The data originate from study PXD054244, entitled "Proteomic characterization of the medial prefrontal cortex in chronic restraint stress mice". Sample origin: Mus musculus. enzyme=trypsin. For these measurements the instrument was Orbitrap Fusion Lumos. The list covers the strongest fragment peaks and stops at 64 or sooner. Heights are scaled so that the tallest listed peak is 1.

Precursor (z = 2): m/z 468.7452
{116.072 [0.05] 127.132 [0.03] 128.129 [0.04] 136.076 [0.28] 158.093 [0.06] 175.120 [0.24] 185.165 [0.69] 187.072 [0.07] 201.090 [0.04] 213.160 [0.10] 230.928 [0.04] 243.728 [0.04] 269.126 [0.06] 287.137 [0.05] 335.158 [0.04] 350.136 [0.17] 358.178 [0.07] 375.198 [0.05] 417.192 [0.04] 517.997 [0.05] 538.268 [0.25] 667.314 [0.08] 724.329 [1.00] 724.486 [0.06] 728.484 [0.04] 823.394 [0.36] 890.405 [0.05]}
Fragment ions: 175.120 = y_1 +R, 375.198 = y_3 +AE, 538.268 = y_4 +Y, 667.314 = y_5 +E, 724.329 = y_6 +G, 823.394 = y_7 +V, 213.160 = b_2 +IV, 158.093 = y_1-NH3, 287.137 = y_2-NH3, 358.178 = y_3-NH3, 185.165 = a_2, 187.072 = GE internal, 201.090 = AE internal, 350.136 = GEY internal, 136.076 = imm(Y)
Top hit: IVGEYAER, very strong
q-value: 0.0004 | Cleavage: one end was not made by the enzyme